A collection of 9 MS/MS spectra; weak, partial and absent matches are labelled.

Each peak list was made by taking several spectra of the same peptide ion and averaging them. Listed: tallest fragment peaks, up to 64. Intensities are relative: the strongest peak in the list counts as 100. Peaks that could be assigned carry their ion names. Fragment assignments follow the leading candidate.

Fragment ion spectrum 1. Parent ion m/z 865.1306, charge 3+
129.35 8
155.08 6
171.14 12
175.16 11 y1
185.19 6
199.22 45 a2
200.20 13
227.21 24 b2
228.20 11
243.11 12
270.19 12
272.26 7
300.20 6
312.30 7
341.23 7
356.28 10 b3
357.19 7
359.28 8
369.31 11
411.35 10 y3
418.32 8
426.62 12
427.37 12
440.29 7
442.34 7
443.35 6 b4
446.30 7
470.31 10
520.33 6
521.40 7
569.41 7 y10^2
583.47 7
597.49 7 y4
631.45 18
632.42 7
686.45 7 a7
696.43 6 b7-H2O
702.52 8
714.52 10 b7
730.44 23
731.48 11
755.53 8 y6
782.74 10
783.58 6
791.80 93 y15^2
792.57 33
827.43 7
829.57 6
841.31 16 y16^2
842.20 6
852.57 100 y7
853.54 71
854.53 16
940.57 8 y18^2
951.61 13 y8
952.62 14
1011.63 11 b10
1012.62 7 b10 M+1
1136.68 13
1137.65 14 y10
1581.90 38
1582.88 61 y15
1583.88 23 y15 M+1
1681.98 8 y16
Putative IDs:
- LLESTGIVVVPGSGFGQ(+0.98)VPGTWHVR (0.99)
Intensity explained: 50%

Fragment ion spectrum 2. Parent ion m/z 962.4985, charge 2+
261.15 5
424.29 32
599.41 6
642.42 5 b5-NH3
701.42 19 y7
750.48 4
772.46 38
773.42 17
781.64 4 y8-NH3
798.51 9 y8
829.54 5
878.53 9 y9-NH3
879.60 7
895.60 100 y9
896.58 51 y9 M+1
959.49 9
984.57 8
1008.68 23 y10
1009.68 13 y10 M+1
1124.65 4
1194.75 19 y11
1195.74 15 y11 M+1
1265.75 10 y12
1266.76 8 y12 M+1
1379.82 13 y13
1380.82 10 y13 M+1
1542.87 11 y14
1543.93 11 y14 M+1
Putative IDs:
- MHLYNAWLPPPVSTAAR (0.99)
Intensity explained: 71%

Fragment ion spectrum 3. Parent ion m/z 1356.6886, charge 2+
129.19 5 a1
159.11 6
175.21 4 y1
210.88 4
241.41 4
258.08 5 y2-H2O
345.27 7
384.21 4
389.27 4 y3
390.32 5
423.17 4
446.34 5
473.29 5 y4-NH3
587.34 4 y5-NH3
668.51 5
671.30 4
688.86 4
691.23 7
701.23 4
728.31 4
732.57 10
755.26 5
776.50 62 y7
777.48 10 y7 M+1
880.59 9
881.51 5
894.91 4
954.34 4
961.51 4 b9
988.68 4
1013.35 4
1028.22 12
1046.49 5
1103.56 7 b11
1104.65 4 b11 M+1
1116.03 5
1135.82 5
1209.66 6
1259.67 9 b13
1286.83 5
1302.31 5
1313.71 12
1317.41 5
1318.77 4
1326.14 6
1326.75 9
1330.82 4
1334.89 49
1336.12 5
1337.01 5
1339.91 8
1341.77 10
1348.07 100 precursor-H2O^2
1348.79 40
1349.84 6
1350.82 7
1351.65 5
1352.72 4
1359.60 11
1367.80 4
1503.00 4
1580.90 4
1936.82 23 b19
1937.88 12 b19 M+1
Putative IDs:
- RANASQYGLAAGVFTNSLDTANTLTR (0.60)
- anything else (0.40)

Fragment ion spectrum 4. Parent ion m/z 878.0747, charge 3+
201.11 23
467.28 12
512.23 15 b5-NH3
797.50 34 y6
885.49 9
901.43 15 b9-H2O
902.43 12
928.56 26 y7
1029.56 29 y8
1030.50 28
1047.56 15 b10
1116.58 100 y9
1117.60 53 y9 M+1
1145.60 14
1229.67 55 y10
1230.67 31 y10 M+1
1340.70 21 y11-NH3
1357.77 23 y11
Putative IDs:
- NPDDSGSFVQDLQISTMFTHHQK (0.90)
Intensity explained: 81%

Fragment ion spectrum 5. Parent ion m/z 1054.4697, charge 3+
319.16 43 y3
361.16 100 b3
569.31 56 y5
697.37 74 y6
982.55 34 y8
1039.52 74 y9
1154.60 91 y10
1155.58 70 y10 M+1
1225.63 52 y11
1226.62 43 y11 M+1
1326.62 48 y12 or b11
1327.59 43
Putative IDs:
- NDMVEYFGEQLSGFAFTAN(+0.98)GWVQSYGSR (0.90)
Intensity explained: 94%

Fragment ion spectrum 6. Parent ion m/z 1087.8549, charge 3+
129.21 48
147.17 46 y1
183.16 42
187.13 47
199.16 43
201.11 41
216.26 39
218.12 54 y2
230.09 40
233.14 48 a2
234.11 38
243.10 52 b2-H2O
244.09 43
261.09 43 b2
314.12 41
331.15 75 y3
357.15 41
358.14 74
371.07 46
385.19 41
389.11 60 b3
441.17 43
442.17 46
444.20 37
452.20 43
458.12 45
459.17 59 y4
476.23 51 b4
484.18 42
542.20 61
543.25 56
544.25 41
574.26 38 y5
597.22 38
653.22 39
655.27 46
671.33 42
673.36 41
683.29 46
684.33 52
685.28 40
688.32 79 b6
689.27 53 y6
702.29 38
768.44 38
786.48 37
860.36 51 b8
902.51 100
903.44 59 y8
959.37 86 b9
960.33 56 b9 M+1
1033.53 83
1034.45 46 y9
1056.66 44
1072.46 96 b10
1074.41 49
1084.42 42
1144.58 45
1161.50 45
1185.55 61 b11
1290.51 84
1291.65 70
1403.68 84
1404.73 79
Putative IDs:
- M(+15.99)LQSPDGDVIITNDGATILEQMDVDN(+0.98)QIAK (0.70)
- M(+15.99)LQSPDGDVIITNDGATILEQMDVDNQ(+0.98)IAK (0.25)
- M(+15.99)LQSPDGDVIITN(+0.98)DGATILEQMDVDNQIAK (0.05)
These differ only in where the modification sits.

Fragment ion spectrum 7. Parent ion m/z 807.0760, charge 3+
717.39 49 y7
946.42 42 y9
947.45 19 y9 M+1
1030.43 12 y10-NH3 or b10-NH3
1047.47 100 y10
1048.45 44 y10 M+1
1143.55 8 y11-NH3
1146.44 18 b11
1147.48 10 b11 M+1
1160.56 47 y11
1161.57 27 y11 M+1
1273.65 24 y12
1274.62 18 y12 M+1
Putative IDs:
- M(+15.99)IASGDQAQEVIITNDGATILSR (0.60)
- anything else (0.40)

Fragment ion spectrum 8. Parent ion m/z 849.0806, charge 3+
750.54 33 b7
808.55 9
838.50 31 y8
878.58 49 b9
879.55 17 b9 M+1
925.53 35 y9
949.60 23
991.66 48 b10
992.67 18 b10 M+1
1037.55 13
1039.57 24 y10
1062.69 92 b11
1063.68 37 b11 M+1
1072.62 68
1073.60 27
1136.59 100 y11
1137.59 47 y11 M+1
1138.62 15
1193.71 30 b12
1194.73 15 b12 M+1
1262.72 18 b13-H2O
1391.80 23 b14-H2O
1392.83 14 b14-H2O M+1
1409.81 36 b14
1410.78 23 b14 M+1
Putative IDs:
- LISGEHIGALAMSEPNSGSDVVSM(+15.99)K (0.90)
Intensity explained: 82%

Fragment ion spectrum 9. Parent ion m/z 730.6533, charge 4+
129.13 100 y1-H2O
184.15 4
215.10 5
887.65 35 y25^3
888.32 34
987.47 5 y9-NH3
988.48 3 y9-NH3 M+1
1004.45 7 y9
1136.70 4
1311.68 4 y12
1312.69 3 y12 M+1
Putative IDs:
- MKPNSILGLSHGFLLGHLQSLGLDFPK (0.60)
- anything else (0.40)

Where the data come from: Species of origin: Zea mays. Peptide fragmentation: HCD. Expect fragment mass errors of up to 0.5 m/z.